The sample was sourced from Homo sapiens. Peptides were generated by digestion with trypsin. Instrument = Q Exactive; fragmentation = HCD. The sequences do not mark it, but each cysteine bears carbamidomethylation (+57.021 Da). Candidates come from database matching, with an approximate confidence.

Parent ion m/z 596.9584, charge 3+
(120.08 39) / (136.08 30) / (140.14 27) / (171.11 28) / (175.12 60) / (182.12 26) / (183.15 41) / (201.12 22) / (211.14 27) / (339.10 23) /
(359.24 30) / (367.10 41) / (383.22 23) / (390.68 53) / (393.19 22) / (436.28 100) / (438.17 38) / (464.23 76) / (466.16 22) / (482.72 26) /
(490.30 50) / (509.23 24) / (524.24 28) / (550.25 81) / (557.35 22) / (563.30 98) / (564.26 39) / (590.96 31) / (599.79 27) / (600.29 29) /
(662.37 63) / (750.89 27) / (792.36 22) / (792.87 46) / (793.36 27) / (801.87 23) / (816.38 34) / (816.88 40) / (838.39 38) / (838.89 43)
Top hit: IGIELTDSPYVVASMR with a calcium ion in place of two protons (+37.947 Da); the site is not settled 0.40
Peak assignments:
136.08  immonium Y
171.11  b2
175.12  y1
393.19  y3
464.23  y4
563.30  y5
590.96  precursor-H2O 3+
662.37  y6
838.39  y15 2+
838.89  y15 2+ iso1